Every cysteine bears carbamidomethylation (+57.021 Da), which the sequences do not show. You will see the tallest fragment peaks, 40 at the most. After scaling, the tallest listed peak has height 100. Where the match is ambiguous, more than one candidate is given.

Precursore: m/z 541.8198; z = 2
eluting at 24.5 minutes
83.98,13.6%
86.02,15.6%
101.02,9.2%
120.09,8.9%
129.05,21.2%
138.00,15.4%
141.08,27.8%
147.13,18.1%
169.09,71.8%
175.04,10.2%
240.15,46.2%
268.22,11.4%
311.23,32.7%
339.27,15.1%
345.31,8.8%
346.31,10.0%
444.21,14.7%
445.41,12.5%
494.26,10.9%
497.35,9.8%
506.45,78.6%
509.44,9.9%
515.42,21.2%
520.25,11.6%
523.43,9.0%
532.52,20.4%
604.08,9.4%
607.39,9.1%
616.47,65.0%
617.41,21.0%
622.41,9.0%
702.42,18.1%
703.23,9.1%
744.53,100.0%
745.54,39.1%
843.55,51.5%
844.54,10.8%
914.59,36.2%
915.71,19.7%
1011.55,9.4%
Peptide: APAVQTAVVAR 99%
Chemical formula: C47H83N15O14; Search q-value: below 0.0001; Observed mass: 1081.625 Da; Order taken from the database: V9-A10
Ions assigned: [(141.08, "a2"), (169.09, "b2"), (175.04, "y1"), (240.15, "b3"), (311.23, "a4"), (339.27, "b4"), (345.31, "y3"), (444.21, "y4"), (497.35, "y5-18 or y10-18^2+"), (506.45, "y10^2+"), (515.42, "y5"), (616.47, "y6"), (617.41, "y6 isotope"), (622.41, "b7-17"), (744.53, "y7"), (745.54, "y7 isotope"), (843.55, "y8"), (844.54, "y8 isotope"), (914.59, "y9"), (915.71, "y9 isotope"), (1011.55, "y10")]

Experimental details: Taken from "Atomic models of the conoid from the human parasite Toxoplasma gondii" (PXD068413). Organism of origin: Toxoplasma gondii. The proteins were cleaved with trypsin. MS/MS acquired on Orbitrap Eclipse. MS2 resolution: low (0.5 m/z tolerance).